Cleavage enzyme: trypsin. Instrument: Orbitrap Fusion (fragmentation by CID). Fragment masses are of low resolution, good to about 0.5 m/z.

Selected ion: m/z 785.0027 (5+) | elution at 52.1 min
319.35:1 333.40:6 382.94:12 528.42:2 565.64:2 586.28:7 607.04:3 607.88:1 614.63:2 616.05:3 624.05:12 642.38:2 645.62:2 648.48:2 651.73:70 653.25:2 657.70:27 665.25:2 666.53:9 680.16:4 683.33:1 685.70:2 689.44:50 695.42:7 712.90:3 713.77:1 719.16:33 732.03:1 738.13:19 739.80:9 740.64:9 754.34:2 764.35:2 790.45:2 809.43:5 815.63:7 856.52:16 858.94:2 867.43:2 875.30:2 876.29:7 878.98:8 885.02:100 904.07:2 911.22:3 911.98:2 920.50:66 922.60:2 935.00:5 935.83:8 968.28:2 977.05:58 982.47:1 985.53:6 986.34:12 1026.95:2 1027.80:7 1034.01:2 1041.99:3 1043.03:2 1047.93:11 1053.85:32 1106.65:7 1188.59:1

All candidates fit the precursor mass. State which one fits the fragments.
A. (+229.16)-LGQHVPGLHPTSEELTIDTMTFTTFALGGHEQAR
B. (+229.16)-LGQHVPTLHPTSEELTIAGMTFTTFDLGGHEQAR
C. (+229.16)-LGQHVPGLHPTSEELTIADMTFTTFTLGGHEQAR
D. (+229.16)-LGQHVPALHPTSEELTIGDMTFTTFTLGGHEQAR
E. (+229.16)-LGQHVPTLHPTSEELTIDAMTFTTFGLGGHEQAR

B
Matched b and y ions by option: 13 for A, 26 for B, 13 for C, 16 for D and 18 for E.

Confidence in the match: high
Peak annotations:
y7: 754.34
y12^2: 666.53
y13^2: 739.80
y18^3: 651.73
b3: 528.42
b4^2: 333.40
b5: 764.35
b5^2: 382.94
b15^2: 935.00
b16^2: 985.53
b17^2: 1041.99
b18^3: 719.16
b19^3: 738.13